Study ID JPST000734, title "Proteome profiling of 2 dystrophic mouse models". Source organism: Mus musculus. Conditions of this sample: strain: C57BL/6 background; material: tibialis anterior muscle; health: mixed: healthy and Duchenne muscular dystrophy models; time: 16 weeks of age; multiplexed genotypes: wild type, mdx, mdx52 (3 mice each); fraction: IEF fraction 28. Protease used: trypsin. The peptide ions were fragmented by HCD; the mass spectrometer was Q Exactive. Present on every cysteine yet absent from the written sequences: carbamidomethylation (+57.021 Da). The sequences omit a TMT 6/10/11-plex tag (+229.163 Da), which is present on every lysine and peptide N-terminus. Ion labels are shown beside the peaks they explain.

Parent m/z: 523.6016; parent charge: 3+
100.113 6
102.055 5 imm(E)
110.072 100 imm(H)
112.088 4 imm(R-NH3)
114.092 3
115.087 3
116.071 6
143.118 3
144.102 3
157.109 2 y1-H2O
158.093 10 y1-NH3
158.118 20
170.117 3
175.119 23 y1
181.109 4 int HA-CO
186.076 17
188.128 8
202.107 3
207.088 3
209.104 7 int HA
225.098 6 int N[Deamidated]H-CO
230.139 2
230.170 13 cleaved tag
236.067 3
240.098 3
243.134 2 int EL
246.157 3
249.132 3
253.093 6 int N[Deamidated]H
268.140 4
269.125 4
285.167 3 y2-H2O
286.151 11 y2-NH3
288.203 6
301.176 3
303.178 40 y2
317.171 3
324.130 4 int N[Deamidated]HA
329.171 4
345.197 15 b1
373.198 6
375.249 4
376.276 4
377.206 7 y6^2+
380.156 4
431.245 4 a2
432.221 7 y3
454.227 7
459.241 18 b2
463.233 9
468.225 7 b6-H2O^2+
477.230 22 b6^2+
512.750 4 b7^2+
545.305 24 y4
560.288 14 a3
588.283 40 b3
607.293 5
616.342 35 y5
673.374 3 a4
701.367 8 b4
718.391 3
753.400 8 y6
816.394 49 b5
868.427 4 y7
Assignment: DNELN[Deamidated]HAIEQR
Conf.: confident
Molecular formula: C62[13C]4H106N19[15N]O24
Calculated mass: 1567.7793 Da
Mass error: +2.3 ppm
Matched intensity: 76%
Bond coverage: 10 of 10
Neutral mass: 1567.783 Da
Residues the ladder does not order: none